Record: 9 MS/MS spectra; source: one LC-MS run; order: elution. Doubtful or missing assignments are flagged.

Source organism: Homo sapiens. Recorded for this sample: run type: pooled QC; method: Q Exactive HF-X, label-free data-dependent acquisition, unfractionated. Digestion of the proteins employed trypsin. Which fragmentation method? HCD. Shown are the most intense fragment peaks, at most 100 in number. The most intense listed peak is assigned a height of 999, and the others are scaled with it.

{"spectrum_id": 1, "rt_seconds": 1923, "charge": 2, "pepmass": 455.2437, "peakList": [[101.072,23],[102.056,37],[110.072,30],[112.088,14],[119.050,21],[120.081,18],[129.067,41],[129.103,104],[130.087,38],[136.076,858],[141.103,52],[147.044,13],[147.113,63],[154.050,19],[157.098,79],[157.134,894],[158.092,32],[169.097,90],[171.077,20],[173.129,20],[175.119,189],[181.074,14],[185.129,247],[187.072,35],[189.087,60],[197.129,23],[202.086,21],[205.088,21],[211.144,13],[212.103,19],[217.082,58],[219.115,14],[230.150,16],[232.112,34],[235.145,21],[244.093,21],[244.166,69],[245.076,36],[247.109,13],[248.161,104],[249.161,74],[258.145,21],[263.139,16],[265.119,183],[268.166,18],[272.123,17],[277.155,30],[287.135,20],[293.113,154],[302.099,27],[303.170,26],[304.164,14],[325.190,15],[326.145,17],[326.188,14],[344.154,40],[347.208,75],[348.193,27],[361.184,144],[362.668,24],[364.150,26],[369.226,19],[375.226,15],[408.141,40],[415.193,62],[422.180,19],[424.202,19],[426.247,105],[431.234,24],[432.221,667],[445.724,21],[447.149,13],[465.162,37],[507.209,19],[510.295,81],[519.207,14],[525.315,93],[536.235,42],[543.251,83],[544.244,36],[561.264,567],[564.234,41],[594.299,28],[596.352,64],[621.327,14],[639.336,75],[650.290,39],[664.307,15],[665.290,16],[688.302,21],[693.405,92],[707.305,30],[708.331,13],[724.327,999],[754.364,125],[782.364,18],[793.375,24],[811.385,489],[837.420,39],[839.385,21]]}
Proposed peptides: {"SEPAVGPPR": 0.80, "anything else": 0.20}
Explained peaks: {"y1": 175.12, "y3": 369.23, "y4": 426.25, "y5": 525.32, "y6": 596.35, "y7": 693.41, "y7^2": 347.21, "b2": 217.08, "y1-17": 158.09, "a2": 189.09, "imm(E)": 102.06, "imm(R-17)": 112.09}

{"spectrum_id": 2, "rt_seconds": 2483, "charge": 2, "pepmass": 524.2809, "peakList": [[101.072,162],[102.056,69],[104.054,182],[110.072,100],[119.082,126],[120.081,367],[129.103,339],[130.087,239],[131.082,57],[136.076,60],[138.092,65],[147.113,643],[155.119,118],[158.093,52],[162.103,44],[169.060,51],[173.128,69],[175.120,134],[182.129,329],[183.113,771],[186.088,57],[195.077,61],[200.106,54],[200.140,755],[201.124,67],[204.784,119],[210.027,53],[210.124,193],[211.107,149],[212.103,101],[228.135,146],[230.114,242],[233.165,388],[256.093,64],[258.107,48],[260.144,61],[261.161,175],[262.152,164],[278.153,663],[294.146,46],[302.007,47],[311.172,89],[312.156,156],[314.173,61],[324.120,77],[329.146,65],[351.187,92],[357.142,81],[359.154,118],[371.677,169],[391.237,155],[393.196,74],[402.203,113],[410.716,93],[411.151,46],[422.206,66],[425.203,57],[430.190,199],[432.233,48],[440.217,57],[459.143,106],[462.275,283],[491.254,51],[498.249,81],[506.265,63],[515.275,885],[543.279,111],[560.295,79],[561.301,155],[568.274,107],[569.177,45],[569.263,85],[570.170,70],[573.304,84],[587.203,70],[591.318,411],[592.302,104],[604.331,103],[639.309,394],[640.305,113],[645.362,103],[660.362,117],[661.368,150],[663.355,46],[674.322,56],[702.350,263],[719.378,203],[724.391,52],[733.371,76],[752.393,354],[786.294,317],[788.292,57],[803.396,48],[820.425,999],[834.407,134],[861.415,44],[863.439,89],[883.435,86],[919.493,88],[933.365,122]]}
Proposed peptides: {"QVTQEAIMK": 0.99}
Molecular formula: C44H78N12O15S
Protein's organism: Homo sapiens
Explained peaks: {"y1": 147.11, "y2": 278.15, "y3": 391.24, "y4": 462.28, "y5": 591.32, "y6": 719.38, "y7": 820.43, "y7^2": 410.72, "y8": 919.49, "b2": 228.14, "y1-18": 129.10, "y1-17": 130.09, "y2-18": 260.14, "y5-18": 573.30, "y6-17": 702.35, "y6-18^2": 351.19, "y7-17": 803.40, "y7-17^2": 402.20, "b2-18": 210.12, "b2-17": 211.11, "b3-18": 311.17, "b3-17": 312.16, "b4-17": 440.22, "b5-18": 568.27, "b5-17": 569.26, "b6-18": 639.31, "b7-18": 752.39, "b8-18": 883.44, "a1": 101.07, "a2": 200.14, "precursor-18^2": 515.28, "internal VT-28": 173.13, "internal VT-18": 183.11, "internal VT": 201.12, "internal TQ-18": 212.10, "internal TQ": 230.11, "internal QE": 258.11, "internal EAI": 314.17, "internal QEA": 329.15, "internal TQE": 359.15, "imm(E)": 102.06, "imm(M)": 104.05}

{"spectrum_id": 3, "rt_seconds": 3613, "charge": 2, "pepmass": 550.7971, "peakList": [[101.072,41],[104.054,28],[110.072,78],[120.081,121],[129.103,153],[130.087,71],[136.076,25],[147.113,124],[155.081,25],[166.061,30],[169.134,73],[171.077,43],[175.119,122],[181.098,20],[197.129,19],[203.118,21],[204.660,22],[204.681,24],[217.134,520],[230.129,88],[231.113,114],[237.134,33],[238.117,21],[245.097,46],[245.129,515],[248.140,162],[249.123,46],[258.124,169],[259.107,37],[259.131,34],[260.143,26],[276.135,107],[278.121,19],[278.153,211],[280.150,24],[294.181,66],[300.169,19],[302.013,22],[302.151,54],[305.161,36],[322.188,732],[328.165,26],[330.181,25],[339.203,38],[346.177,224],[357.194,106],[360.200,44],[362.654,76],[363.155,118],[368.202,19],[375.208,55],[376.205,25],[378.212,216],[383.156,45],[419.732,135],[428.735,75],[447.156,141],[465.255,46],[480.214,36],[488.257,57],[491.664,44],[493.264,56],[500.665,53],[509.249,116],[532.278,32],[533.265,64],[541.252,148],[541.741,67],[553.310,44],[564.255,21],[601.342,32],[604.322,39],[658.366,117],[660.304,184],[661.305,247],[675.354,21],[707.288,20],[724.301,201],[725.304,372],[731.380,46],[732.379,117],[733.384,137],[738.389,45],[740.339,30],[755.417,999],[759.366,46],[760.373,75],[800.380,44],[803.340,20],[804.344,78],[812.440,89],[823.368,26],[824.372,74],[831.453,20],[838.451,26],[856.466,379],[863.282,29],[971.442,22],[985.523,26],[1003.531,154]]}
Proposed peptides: no confident match

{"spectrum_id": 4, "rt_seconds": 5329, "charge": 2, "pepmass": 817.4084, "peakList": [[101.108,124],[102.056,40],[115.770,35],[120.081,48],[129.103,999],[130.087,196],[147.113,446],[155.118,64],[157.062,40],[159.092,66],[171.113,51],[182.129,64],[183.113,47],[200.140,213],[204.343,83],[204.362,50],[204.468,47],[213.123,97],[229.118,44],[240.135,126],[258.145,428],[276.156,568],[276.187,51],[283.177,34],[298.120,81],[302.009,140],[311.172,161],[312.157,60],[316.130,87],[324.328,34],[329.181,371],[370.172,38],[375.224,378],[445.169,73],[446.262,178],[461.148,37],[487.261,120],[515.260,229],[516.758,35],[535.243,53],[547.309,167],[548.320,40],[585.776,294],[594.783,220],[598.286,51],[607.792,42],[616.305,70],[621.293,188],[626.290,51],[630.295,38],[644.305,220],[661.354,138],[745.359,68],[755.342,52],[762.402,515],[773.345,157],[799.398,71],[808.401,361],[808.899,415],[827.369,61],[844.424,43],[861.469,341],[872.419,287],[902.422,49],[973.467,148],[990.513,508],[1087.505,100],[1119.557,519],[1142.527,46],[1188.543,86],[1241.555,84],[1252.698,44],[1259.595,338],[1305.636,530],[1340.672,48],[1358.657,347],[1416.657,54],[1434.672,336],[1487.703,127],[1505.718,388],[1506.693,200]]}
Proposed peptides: {"KAEWEEVTNTAVEK": 0.99}
Molecular formula: C71H112N18O26
Protein's organism: Homo sapiens
Explained peaks: {"y1": 147.11, "y2": 276.16, "y3": 375.22, "y4": 446.26, "y5": 547.31, "y6": 661.35, "y7": 762.40, "y8": 861.47, "y9": 990.51, "y10": 1119.56, "y11": 1305.64, "y12": 1434.67, "y13": 1505.72, "b2": 200.14, "b3": 329.18, "b4": 515.26, "b5": 644.31, "b6": 773.35, "b7": 872.42, "b8": 973.47, "b9": 1087.51, "b10": 1188.54, "b10^2": 594.78, "b11": 1259.60, "b11^2": 630.30, "b12": 1358.66, "b13": 1487.70, "y1-18": 129.10, "y1-17": 130.09, "y2-18": 258.15, "y12-18": 1416.66, "b2-18": 182.13, "b2-17": 183.11, "b3-18": 311.17, "b3-17": 312.16, "b5-18": 626.29, "b6-18": 755.34, "b10-18^2": 585.78, "b11-18^2": 621.29, "a1": 101.11, "a5": 616.31, "a7": 844.42, "precursor-18^2": 808.40, "precursor-17^2": 808.90, "internal AV": 171.11, "internal EV": 229.12, "internal EW-18": 298.12, "internal EW": 316.13, "internal EWE": 445.17, "imm(E)": 102.06, "imm(W)": 159.09}

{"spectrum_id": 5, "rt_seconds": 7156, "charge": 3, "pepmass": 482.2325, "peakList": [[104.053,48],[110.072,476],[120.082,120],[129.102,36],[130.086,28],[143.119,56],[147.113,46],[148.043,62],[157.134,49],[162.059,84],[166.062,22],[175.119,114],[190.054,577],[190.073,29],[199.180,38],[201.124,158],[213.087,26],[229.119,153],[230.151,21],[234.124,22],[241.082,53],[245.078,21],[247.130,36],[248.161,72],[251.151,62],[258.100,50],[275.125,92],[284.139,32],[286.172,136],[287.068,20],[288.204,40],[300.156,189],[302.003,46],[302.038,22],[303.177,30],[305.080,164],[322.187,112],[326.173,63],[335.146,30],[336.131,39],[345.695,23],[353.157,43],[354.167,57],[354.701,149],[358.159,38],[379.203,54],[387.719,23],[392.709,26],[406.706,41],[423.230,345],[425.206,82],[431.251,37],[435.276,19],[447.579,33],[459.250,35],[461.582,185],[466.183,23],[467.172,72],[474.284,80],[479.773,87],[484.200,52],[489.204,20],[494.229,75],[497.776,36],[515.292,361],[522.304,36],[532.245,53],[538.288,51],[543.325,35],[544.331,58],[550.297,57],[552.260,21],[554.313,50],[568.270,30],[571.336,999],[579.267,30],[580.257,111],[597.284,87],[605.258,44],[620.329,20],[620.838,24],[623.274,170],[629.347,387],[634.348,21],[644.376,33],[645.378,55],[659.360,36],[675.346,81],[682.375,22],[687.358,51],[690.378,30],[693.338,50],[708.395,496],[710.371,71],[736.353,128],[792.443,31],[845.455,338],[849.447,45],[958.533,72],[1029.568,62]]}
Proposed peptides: {"(-17.03)-QSHM(+15.99)LLIEDMTK": 0.90}
Molecular formula: C61H101N15O21S2
Protein's organism: Homo sapiens
Explained peaks: {"y1": 147.11, "y2": 248.16, "y3": 379.20, "y4": 494.23, "y5": 623.27, "y6": 736.35, "y7": 849.45, "b3": 336.13, "y1-18": 129.10, "y1-17": 130.09, "y2-18": 230.15, "y5-18": 605.26, "imm(M)": 104.05, "imm(H)": 110.07}

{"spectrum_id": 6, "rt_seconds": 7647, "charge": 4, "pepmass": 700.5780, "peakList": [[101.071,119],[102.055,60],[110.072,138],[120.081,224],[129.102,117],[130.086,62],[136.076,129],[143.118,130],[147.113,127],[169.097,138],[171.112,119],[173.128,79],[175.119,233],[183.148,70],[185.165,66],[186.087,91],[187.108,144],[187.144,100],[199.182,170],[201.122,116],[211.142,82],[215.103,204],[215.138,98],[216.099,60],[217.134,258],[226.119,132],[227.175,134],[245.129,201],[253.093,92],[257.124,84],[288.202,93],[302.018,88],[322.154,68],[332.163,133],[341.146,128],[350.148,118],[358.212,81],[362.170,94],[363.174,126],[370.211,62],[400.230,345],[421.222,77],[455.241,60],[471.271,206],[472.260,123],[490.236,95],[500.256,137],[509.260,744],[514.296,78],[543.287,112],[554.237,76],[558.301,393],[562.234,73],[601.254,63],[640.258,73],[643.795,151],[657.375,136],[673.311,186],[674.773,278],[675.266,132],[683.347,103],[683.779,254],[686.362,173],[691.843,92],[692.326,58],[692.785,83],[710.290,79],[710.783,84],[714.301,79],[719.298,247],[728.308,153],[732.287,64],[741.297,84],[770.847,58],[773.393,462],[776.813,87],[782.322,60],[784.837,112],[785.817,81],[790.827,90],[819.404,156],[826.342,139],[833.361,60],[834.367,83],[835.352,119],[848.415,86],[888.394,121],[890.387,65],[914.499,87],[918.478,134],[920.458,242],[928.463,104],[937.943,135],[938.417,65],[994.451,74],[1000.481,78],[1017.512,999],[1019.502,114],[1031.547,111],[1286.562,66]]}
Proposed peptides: {"VDPQDGEGHLSSDSSSALPFSQSAPQR": 0.90}
Molecular formula: C116H179N35O46
Protein's organism: Homo sapiens
Explained peaks: {"y1": 175.12, "y3": 400.23, "y4": 471.27, "y5": 558.30, "y6": 686.36, "y7": 773.39, "y8": 920.46, "y9": 1017.51, "y9^2": 509.26, "b2": 215.10, "b7": 741.30, "b17^2": 835.35, "y9-17": 1000.48, "y9-18^2": 500.26, "b16-18^2": 790.83, "b17-18^2": 826.34, "a2": 187.11, "internal PFS": 332.16, "internal DPQ": 341.15, "internal LPF": 358.21, "imm(Q)": 101.07, "imm(E)": 102.06, "imm(H)": 110.07, "imm(F)": 120.08}

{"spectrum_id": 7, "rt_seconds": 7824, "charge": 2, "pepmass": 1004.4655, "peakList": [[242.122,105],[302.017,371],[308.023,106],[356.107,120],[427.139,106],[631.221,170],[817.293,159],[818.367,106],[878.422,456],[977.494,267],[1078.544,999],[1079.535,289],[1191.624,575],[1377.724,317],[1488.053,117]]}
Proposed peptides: {"EEDAGEWITVNQTTTASR": 0.90}
Molecular formula: C83H130N24O34
Protein's organism: Homo sapiens
Explained peaks: {"y8": 878.42, "y9": 977.49, "y10": 1078.54, "y11": 1191.62, "y12": 1377.72, "b6": 631.22, "b7": 817.29, "b3-18": 356.11, "b4-18": 427.14}

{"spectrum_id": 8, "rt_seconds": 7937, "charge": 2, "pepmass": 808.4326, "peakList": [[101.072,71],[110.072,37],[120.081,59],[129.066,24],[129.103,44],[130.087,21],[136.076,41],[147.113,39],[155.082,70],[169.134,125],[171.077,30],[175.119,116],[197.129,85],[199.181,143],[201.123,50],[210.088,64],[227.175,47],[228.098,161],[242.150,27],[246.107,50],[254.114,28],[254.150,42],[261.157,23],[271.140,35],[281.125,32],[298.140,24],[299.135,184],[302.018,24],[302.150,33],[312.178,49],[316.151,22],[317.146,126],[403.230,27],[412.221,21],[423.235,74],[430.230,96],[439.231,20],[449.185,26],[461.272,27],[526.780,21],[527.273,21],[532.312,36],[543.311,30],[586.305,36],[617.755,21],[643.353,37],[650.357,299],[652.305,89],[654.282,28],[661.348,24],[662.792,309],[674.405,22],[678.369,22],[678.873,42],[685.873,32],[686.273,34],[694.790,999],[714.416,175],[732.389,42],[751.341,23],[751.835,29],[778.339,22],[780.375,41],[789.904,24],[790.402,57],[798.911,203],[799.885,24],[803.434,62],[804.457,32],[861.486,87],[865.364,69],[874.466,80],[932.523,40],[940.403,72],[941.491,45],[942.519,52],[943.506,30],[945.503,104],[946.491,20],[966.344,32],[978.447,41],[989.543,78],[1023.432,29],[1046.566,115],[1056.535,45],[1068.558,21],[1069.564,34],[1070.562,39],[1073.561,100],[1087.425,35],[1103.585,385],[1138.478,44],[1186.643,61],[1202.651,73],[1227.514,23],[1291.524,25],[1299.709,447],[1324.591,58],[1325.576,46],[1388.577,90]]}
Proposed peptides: {"STQLLQAAAAEASLNK": 0.90}
Molecular formula: C68H118N20O25
Protein's organism: Homo sapiens
Explained peaks: {"y1": 147.11, "y2": 261.16, "y4": 461.27, "y5": 532.31, "y6": 661.35, "y7": 732.39, "y8": 803.43, "y9": 874.47, "y10": 945.50, "y11": 1073.56, "y12": 1186.64, "y13": 1299.71, "b3": 317.15, "b4": 430.23, "b5": 543.31, "y1-18": 129.10, "y1-17": 130.09, "y11-17": 1056.54, "b2-18": 171.08, "b3-18": 299.14, "b4-18": 412.22, "internal QAA": 271.14, "imm(Q)": 101.07}
Probably co-isolated: GSTAPVGGGAFPTIVER (2+, m/z 808.43): y1 175.12, b3 246.11, y3 403.23, y6 714.42, y7 861.49, y8 932.52, y9 989.54, y10 1046.57, y11 1103.59, y12 1202.65

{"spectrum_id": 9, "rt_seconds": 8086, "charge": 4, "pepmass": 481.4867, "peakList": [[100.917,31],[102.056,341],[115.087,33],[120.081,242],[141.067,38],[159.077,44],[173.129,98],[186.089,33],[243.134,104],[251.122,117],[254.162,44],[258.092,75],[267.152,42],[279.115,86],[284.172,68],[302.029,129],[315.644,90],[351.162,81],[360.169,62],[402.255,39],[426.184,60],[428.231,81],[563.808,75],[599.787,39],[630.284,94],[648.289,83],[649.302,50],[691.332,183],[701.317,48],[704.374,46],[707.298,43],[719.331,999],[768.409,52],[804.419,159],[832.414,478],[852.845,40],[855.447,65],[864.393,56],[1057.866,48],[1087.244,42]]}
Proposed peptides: {"MFFGEGQASLSFSHLHK": 0.90}
Molecular formula: C88H127N23O24S
Protein's organism: Homo sapiens
Explained peaks: {"y2": 284.17, "y6": 768.41, "y7": 855.45, "y7^2": 428.23, "y10^2": 563.81, "b2": 279.12, "b3": 426.18, "a2": 251.12, "imm(E)": 102.06, "imm(F)": 120.08}